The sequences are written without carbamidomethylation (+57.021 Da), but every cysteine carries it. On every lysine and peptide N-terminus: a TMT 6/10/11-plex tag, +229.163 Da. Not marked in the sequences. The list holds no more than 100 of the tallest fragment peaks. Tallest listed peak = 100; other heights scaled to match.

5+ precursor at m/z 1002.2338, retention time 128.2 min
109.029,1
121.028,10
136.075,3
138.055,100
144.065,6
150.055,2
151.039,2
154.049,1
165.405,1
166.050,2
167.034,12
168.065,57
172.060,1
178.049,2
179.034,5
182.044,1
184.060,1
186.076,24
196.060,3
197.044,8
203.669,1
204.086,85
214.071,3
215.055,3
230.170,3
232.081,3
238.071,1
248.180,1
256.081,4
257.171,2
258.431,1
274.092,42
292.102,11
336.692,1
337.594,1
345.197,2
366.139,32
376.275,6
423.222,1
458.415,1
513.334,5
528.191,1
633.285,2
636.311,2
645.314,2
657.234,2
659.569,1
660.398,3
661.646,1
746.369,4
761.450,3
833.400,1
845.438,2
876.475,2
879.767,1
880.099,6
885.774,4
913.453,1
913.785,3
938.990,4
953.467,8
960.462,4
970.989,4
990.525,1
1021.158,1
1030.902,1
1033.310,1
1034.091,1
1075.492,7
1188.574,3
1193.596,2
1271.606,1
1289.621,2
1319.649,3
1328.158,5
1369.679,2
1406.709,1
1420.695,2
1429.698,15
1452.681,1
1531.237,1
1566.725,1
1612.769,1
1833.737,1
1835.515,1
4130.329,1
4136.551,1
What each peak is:
y1	376.275
y2	513.334
y2(2+)	257.171
y3	660.398
y4	761.450
y5	876.475
y6	990.525
b1	345.197
b3	633.285
b4	746.369
b5	845.438
b6	960.462
b7	1075.492
b8	1188.574
b9	1289.621
b10	1452.681
b11	1566.725
b9-18	1271.606
oxonium HexNAc fragment	138.055
oxonium HexNAc fragment	144.065
oxonium HexNAc-2H2O	168.065
oxonium HexNAc-H2O	186.076
oxonium HexNAc	204.086
oxonium NeuAc-H2O	274.092
oxonium NeuAc	292.102
oxonium HexHexNAc	366.139
oxonium Hex2HexNAc	528.191
oxonium HexHexNAcNeuAc	657.234
Y0(3+)	885.774
Y1(3+)	953.467
Y2(3+)	1021.158
Y0(2+)	1328.158
Y1(2+)	1429.698
Y2(2+)	1531.237
immonium Y	136.075
whole tag	230.170
Matches: {"DQCIVDDITYNVNDTFHK carrying about 2352 Da of N-glycan of unsettled composition": 0.90}

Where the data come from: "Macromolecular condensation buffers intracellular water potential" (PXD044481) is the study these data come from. The sample derives from Mus musculus. Recorded for this sample: material: primary lung fibroblasts; tmt channels: control, hypoosmotic, hyperosmotic, low temperature, high temperature (duplicates) mixed in one run. The protein sample was treated with trypsin for digestion. How were the spectra acquired? On Q Exactive, using HCD.